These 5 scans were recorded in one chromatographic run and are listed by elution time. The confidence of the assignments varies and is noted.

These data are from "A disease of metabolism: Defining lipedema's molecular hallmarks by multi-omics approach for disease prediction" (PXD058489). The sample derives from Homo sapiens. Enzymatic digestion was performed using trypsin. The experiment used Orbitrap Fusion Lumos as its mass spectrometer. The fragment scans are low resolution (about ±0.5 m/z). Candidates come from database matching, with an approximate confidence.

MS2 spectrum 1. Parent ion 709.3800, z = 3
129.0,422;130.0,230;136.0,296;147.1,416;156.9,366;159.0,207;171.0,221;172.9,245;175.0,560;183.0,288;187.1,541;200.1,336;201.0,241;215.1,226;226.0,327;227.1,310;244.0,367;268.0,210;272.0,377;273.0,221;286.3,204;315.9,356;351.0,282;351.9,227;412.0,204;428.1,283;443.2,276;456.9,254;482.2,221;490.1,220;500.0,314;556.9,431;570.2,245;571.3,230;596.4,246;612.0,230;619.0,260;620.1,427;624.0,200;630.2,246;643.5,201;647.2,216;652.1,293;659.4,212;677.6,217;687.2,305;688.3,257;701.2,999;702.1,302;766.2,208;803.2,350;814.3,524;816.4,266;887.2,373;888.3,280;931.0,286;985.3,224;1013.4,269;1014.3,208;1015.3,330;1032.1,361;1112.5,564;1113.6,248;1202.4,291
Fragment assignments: 147.1 y1, 620.1 y6, 887.2 y9, 1015.3 y10, 1112.5 y11, 556.9 y11++, 244.0 b2, 630.2 b6, 701.2 b7, 351.0 b7++, 814.3 b8, 443.2 b9++, 1013.4 b10, 647.2 y13-H2O++, 226.0 b2-H2O, 412.0 b4-H2O, 129.0 a1 or y1-H2O, 702.1 b7 13C, 1014.3 b10 13C, 1113.6 y11 13C
Peptide matches:
1) RSVSEAALAQPQGPLGTDSLK as its M+1 isotope, probability 99%
Molecular formula: C90H153N27O32 | Organism: Homo sapiens | Observed mass: 2125.118 Da (M+1 peak)

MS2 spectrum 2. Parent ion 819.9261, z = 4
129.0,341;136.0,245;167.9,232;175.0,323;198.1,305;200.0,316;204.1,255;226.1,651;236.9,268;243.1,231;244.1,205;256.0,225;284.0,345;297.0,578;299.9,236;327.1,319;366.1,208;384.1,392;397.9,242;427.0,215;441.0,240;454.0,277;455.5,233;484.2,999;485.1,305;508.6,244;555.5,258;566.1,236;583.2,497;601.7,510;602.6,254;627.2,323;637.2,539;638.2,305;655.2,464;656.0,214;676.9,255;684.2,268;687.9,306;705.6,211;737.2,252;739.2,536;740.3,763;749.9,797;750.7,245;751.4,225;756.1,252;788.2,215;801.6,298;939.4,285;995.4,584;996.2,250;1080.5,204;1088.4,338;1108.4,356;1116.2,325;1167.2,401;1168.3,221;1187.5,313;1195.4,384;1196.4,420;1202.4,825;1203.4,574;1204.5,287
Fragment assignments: 175.0 y1, 484.2 y4, 583.2 y5, 749.9 y14++, 256.0 b2, 327.1 b3, 655.2 b7, 995.4 b11, 1108.4 b12, 1195.4 b13, 129.0 a1, 485.1 y4 13C, 656.0 b7 13C
Peptide matches:
1) RVASGPSPGEGISPQSAQAPQAPGDNHVVPVLR as its M+1 isotope, probability 20%
2) RVASGPSPGEGISPQSAQ(deam)APQAPGDNHVVPVLR, probability 5%
3) RVASGPSPGEGISPQ(deam)SAQAPQAPGDNHVVPVLR, probability 5%
Observed mass: 3275.675 Da (M+1 peak)

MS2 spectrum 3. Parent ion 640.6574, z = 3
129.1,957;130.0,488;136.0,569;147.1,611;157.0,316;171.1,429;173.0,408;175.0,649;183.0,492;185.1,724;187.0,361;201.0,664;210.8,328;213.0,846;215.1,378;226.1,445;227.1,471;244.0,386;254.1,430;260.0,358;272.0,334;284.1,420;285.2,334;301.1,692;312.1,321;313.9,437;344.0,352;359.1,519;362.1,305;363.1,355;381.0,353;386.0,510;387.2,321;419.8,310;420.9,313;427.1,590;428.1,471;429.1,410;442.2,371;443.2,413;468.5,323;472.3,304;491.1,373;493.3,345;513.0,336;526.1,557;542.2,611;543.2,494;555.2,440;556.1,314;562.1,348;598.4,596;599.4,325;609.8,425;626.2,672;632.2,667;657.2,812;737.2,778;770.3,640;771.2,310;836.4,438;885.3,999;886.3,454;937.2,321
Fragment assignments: 147.1 y1, 244.0 y2, 301.1 y3, 429.1 y4, 542.2 y5, 657.2 y6, 770.3 y7, 885.3 y8, 443.2 y8++, 468.5 b8++, 632.2 b11++, 626.2 b6-H3PO4, 157.0 a2 or b3++, 771.2 y7 13C, 886.3 y8 13C
Peptide matches:
1) AP(ox)KMS(ph)LPDVDLDLKGPK, probability 45%
2) APKM(ox)S(ph)LPDVDLDLKGPK, probability 45%
The site of the modification is ambiguous.
Organism: Homo sapiens | Observed mass: 1918.950 Da

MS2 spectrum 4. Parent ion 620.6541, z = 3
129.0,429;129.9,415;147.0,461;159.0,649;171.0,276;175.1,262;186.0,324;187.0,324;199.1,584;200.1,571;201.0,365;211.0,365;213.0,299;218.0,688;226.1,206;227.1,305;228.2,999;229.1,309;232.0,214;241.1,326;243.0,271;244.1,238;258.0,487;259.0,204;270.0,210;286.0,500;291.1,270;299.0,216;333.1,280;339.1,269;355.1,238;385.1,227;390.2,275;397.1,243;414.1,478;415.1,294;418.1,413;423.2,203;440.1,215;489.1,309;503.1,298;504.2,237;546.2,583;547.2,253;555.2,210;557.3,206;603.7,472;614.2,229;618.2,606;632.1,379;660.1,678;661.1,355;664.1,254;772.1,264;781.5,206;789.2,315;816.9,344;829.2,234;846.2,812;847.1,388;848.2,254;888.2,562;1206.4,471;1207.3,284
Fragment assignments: none made
Peptide matches: unknown
Observed mass: 1858.940 Da

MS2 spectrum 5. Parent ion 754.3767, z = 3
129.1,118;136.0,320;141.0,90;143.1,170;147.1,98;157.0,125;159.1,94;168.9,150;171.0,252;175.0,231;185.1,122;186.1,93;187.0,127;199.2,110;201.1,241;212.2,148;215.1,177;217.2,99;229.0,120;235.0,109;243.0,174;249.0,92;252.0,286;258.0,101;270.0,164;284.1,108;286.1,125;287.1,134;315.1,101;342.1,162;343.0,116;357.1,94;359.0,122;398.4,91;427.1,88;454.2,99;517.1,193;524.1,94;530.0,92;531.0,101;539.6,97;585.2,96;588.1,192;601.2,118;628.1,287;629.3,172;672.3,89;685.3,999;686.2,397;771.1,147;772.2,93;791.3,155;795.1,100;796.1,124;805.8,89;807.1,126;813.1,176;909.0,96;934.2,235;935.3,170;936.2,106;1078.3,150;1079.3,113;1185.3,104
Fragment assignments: 175.0 y1, 359.0 y3, 517.1 y5, 588.1 y6, 685.3 y7, 813.1 y8, 771.1 b8, 934.2 b9, 795.1 y8-H2O, 168.9 a2, 136.0 imm Y, 686.2 y7 13C, 772.2 b8 13C, 935.3 b9 13C
Peptide matches:
1) VPDGIM(ox)AAYPATMLQPAASPSR as its M+1 isotope, probability 85%
Molecular formula: C98H158N26O31S2 | Organism: Homo sapiens | Observed mass: 2260.108 Da (M+1 peak)